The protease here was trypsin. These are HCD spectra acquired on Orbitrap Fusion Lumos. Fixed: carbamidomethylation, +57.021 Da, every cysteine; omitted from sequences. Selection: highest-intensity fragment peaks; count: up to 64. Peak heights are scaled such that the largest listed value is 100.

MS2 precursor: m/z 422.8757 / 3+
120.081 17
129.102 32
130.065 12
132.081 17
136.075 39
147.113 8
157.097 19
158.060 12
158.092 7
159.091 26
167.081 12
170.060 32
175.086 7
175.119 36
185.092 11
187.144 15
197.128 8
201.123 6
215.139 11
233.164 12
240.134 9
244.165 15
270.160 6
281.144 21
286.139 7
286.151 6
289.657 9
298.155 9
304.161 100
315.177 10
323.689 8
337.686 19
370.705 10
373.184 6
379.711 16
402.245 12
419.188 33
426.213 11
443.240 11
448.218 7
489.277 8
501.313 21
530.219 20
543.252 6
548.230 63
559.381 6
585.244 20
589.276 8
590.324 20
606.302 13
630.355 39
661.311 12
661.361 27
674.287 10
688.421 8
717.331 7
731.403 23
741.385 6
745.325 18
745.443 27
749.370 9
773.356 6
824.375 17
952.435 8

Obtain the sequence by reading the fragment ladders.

With m/z 422.8757 and charge 3+, the precursor has a neutral mass of 1265.605 Da.

The y ions, taken from the C-terminus, build up from water plus a proton (19.018):
y1 175.119: +156.101 = R
y2 304.161: +129.042 = E
y3 419.188: +115.027 = D
y4 548.230: +129.042 = E
y5 661.311: +113.081 = L/I
y6 824.375: +163.064 = Y
y7 952.435: +128.060 = Q
The whole peptide (MH+) lies 314.18 above the last y ion, matching possibly K + W (order not shown)

Take a proton (1.007) as the start and read the b series from the N-terminus:
b2 315.177: +314.170 = possibly K + W (order not shown)
b3 443.240: +128.063 = Q
b4 606.302: +163.062 = Y

Partial sequence: [314.170 Da]QYLEDER. L = Leu or Ile.

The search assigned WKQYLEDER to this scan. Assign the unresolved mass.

314.170 Da is WK, whose residues add up to 314.174.
Its calculated mass is 1265.604 Da, and the precursor gives 1265.605.

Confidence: near certain
Annotation: 136.075 -> imm Y | 158.092 -> b2++ | 159.091 -> imm W | 175.119 -> y1 | 286.151 -> y2-H2O | 298.155 -> b2-NH3 | 304.161 -> y2 | 315.177 -> b2 | 419.188 -> y3 | 426.213 -> b3-NH3 | 443.240 -> b3 | 530.219 -> y4-H2O | 548.230 -> y4 | 589.276 -> b4-NH3 | 606.302 -> b4 | 661.311 -> y5 | 824.375 -> y6 | 952.435 -> y7